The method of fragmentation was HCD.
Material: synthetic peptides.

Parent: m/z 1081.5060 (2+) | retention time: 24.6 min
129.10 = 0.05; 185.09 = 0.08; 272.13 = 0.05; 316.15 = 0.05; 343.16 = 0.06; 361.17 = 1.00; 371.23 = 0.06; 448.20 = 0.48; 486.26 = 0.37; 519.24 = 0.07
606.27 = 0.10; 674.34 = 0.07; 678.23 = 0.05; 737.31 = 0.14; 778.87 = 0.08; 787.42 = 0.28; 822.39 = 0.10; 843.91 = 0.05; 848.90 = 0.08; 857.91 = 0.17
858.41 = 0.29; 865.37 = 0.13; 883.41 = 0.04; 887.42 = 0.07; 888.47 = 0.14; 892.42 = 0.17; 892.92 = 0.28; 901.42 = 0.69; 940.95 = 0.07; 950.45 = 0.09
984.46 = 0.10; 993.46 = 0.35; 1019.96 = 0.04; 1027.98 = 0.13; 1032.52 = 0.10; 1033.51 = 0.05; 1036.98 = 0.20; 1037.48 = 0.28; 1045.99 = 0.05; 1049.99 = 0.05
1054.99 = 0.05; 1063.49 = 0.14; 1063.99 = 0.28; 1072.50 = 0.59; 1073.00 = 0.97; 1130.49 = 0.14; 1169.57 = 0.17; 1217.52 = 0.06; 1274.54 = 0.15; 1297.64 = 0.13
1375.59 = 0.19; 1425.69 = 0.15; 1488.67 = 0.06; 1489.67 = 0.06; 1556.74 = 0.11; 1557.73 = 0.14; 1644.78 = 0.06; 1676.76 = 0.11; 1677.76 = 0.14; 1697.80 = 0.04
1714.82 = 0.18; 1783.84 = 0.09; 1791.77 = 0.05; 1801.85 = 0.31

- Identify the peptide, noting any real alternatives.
  #1 KLEDSTITGSHQQMSASPSSA | near certain

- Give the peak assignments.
  - 361.17: y4
- 1073.00: prec-17^2
- 901.42: b17^2
- 1072.50: prec-18^2
- 448.20: y5
- 486.26: b4
- 993.46: b19^2
- 1801.85: b17
- 858.41: b16^2+i
- 787.42: b7
- 1037.48: b20^2+i
- 892.92: b17-17^2
- 1036.98: b20^2
- 1375.59: y14
- 1714.82: b16
- 857.91: b16^2
- 892.42: b17-18^2
- 1169.57: b11
- 1425.69: b13
- 1274.54: y13
- 1677.76: y17+i
- 1130.49: y11
- 888.47: b8
- 737.31: y8
- 1557.73: b14+i
- 865.37: y9
- 1027.98: b20-18^2
- 1297.64: b12
- 1556.74: b14
- 1676.76: y17
- 984.46: b19-18^2
- 1032.52: b10
- 606.27: y7
- 822.39: b15^2
- 1783.84: b17-18
- 185.09: int. SP
- 848.90: b16-18^2
- 778.87: b14^2
- 674.34: b6
- 940.95: b18-18^2
- 519.24: y6
- 1217.52: y12
- 371.23: b3
- 343.16: y4-18
- 1489.67: y15+i
- 1488.67: y15
- 272.13: int. SPS
- 1791.77: y18

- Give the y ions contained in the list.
  y4, y5, y6, y7, y8, y9, y11, y12, y13, y14, y15, y17 and y18.